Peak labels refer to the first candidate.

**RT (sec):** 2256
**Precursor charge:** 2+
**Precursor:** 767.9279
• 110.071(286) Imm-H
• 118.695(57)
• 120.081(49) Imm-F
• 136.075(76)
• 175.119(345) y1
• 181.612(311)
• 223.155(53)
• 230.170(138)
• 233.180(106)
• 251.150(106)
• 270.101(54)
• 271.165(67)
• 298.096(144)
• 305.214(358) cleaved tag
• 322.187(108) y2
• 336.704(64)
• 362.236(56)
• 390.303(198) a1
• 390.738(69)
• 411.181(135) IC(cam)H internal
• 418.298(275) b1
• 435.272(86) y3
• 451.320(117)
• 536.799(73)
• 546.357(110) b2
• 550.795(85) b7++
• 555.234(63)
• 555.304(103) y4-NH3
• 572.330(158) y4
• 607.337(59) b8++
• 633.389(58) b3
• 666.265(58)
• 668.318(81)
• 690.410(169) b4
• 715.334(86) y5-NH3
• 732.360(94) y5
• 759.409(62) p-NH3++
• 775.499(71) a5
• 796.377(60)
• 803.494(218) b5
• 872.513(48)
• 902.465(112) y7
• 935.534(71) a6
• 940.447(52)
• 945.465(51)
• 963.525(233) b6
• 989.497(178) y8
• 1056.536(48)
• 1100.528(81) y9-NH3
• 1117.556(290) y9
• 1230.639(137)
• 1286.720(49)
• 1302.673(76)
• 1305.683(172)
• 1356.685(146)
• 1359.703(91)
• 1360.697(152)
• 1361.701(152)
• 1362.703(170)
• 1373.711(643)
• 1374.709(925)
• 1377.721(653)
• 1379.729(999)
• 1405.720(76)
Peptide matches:
1. (tmtpro)-LQSGIC(cam)HLFR (very high, 99%)
PTMs: a TMTpro tag on the N-terminus and carbamidomethylation on C6 | Intensity explained: 39%

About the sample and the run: Biological source: Homo sapiens. Conditions of this sample: material: Merkel cell carcinoma cells. Protease: trypsin. Setup: Orbitrap Eclipse, HCD.